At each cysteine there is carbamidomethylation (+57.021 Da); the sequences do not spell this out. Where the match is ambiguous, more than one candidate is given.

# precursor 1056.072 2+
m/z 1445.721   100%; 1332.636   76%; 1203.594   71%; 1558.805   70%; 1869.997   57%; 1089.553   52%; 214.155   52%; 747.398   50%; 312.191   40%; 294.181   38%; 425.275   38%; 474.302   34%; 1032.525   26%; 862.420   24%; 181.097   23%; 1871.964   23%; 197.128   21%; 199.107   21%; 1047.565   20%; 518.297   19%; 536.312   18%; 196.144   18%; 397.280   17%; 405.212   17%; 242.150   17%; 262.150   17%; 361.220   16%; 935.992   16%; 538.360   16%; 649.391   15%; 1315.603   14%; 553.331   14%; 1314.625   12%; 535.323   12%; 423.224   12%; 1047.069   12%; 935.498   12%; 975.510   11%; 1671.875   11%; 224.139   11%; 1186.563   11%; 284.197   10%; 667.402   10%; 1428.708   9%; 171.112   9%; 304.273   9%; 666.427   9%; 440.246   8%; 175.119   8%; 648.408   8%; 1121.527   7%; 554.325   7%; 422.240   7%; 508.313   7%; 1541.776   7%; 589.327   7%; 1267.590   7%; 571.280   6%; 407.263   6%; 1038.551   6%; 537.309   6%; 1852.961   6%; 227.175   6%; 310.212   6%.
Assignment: QIPTIILENGGLDSADIVSR, 0.99
Mods: none | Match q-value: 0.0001 | Source protein: CCT-beta (TGGT1_243710, S7UFS3) | Protein positions: 482-501 | Organism: Toxoplasma gondii | Neutral mass: 2110.129 Da
Peak labels: internal-GL 171.112 | y1 175.119 | internal-PT-18 181.097 | internal-PT 199.107 | a2 214.155 | b2-18 224.139 | internal-II 227.175 | b2 242.150 | y2 262.150 | internal-IPT-18 294.181 | internal-IPT 312.191 | y3 361.220 | b4-18 422.240 | b4-17 423.224 | internal-IPTI 425.275 | b4 440.246 | y4 474.302 | b5-18 535.323 | b5-17 536.312 | internal-PTIIL 538.360 | b5 553.331 | y5 589.327 | b6-18 648.408 | b6-17 649.391 | internal-PTIILE 667.402 | y7 747.398 | y8 862.420 | y18^2 935.498 | y18^2 isotope 935.992 | y9 975.510 | y10 1032.525 | p-18^2 1047.069 | p-17^2 1047.565 | y11 1089.553 | y12-17 1186.563 | y12 1203.594 | y13-18 1314.625 | y13-17 1315.603 | y13 1332.636 | y14-17 1428.708 | y14 1445.721 | y15-17 1541.776 | y15 1558.805 | y16 1671.875 | y18-17 1852.961 | y18 1869.997

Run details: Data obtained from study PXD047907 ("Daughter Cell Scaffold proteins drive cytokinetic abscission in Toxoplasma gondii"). The sample under study is from Toxoplasma gondii GT1. The study characterises Daughter Cell Scaffold proteins (DCS1, DCS2, PP2A-B2/DCS3) needed for cytokinetic abscission in Toxoplasma gondii tachyzoites. HA-tagged auxin-degradable strains and the parental Tir1 strain were used in anti-HA co-immunoprecipitations, with input and bound fractions analysed by mass spectrometry to find interacting partners. Tachyzoite lysates immunoprecipitated with anti-HA (Protein A beads); inputs urea/trypsin digested, IPs digested with iST kit (Trypsin/LysC); nanoLC C18 90 min gradient on Q Exactive HF, DDA top20 HCD. Sample details: material: tachyzoites. Proteins were cut into peptides with trypsin.